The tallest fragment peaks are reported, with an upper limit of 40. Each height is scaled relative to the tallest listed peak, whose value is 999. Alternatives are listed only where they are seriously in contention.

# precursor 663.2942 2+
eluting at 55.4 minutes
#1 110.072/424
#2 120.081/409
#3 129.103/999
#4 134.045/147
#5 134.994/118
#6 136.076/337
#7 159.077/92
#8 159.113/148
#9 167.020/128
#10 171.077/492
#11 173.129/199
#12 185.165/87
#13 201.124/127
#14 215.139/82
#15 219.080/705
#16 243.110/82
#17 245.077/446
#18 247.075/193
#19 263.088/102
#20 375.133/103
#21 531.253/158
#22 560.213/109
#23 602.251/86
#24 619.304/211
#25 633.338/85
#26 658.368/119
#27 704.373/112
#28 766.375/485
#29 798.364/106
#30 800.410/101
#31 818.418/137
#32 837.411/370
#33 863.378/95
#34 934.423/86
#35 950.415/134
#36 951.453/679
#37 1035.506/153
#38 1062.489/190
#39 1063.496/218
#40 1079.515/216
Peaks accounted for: y1 +D 134.05, y2 +E 263.09, y5 +RSL 619.30, y6 +F 766.38, y7 +A 837.41, y8 +N 951.45, y9 +Q 1079.52, b2 +DM 247.08, b3 +Q 375.13, b5 +NA 560.21, b7 +FR 863.38, b8 +S 950.42, b9 +L 1063.50, y2-H2O 245.08, y8-NH3 934.42, y9-NH3 1062.49, y9-H2O 2+ 531.25, a2 219.08, a9 1035.51, int. SL-CO 173.13, int. SL 201.12, int. QN 243.11, immonium F 120.08
Hits:
- DMQNAFRSLED - secure
PTMs: none | Molecular formula: C54H84N16O21S | Calculated monoisotopic mass: 1324.5718 Da | Precursor error: +1.6 ppm | Share of listed intensity explained: 61% | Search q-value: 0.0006 | Protein match: V-type proton ATPase catalytic subunit A (ATP6V1A, P38606) | Location: 607-617 | Organism: Homo sapiens | Observed mass: 1324.574 Da | Order not shown by the fragments: D1-M2

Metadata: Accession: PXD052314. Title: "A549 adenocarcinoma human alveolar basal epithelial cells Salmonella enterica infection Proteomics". Species in the dataset: Escherichia coli and Homo sapiens. Sample conditions: strain: A549; material: cells. No enzymatic digestion preceded the measurement of these peptides. The instrument was Orbitrap Exploris 480, and the fragmentation method was HCD.